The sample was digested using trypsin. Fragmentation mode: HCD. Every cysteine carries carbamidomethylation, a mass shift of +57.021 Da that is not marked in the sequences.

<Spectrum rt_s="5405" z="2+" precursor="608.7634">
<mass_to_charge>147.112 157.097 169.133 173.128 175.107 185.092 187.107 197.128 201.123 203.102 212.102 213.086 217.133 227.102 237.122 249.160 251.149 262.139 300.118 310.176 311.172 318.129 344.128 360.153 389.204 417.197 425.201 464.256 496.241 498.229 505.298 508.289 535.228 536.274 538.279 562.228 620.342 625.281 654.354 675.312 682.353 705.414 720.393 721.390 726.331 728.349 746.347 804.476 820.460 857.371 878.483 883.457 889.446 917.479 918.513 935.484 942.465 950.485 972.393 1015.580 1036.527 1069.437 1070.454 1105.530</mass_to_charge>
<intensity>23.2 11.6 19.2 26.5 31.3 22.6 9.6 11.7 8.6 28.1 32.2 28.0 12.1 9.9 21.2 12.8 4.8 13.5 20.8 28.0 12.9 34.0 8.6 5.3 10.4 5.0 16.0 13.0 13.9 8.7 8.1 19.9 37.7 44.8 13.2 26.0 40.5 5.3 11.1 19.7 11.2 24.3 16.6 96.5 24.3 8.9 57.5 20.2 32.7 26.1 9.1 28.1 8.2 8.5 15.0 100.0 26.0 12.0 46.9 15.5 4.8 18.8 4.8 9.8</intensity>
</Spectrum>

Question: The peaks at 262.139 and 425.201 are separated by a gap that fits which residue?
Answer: Gap: 163.062 | Match: tyrosine (Y) | Residue mass: 163.063

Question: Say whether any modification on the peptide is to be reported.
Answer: No, there is none to report.

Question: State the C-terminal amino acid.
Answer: Lysine, written K.

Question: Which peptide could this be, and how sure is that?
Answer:
#1 FPDMTEAYDK	99%

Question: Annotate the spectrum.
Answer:
* 972.393 = y8
* 535.228 = y9 2+
* 857.371 = y7
* 726.331 = y6
* 147.112 = y1
* 1069.437 = y9
* 425.201 = y3
* 496.241 = y4
* 262.139 = y2
* 217.133 = a2
* 360.153 = b3
* 625.281 = y5
Likely co-fragmented peptide: SLPNVSIVTSAK/2 at m/z 608.35, with b2 201.123, y5 505.298, y7 705.414, y8 804.476, y10 1015.580